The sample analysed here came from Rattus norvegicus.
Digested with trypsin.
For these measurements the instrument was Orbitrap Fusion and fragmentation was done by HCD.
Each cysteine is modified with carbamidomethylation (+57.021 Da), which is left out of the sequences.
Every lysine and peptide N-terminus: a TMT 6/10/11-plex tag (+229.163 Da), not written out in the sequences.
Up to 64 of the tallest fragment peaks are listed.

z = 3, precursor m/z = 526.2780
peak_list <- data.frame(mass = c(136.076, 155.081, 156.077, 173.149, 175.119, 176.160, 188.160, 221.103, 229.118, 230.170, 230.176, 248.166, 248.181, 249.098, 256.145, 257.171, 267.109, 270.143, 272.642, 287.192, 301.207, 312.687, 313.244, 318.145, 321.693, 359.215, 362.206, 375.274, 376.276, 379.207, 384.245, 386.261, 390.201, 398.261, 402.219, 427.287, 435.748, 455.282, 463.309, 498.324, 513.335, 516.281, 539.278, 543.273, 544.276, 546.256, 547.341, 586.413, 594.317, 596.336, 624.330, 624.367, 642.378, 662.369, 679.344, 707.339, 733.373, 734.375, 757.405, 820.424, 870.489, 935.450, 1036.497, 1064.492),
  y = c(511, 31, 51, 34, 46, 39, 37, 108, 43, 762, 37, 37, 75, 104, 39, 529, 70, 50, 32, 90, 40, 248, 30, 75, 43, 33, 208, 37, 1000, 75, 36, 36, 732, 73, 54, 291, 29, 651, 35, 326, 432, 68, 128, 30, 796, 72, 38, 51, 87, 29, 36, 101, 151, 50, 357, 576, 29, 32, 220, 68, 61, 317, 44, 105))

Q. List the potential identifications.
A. CPGYLDEHK (99%)

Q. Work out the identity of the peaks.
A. 376.276: y1, 513.335: y2, 257.171: y2++, 642.378: y3, 321.693: y3++, 757.405: y4, 379.207: y4++, 870.489: y5, 435.748: y5++, 594.317: y8++, 390.201: b1, 544.276: b3, 707.339: b4, 820.424: b5, 935.450: b6, 1064.492: b7, 624.367: y3-H2O, 312.687: y3-H2O++, 362.206: a1, 516.281: a3, 679.344: a4, 1036.497: a7, 155.081: internal-PG, 229.118: internal-LD, 249.098: internal-EH-H2O, 267.109: internal-EH, 318.145: internal-PGY, 546.256: internal-PGYLD, 136.076: immonium Y, 230.170: tag ion